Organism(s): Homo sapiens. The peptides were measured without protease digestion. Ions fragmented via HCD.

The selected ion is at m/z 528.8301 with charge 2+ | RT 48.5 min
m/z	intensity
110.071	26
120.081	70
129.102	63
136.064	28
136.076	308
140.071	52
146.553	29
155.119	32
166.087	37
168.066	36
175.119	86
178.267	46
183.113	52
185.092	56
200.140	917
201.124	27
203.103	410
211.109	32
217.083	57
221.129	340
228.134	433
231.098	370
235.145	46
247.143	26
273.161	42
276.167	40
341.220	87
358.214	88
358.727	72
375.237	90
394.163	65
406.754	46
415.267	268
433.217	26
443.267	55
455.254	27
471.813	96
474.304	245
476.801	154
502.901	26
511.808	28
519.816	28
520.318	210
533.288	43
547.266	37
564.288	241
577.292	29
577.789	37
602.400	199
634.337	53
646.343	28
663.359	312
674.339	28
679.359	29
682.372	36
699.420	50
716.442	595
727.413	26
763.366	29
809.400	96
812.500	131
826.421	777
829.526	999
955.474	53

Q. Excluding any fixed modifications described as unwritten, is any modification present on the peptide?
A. No modification to report.

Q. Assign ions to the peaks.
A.
y1 +R	175.119
y2 +T	276.167
y3 +V	375.237
y4 +V	474.304
y5 +K	602.400
y6 +N	716.442
y6(2+)	358.727
y7 +L	829.526
y7(2+)	415.267
y8(2+) +I	471.813
b2 +NI	228.134
b3 +L	341.220
y3-NH3	358.214
y6-NH3	699.420
y7-NH3	812.500
y7-NH3(2+)	406.754
b2-NH3	211.109
a2	200.140
p-NH3(2+)	520.318
internal VT-H2O	183.113
internal VT	201.124

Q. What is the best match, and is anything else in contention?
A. NILNKVVTR (confidence 99%)

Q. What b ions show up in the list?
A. b2 and b3.

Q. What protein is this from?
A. Calpain small subunit 1 (CAPNS1, P04632), residues 122 to 130.

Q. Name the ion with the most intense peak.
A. m/z 829.526 is due to y7, that is, the last 7 residues (LNKVVTR), charge 1+.

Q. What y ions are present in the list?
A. y1, y2, y3, y4, y5, y6, y7 and y8.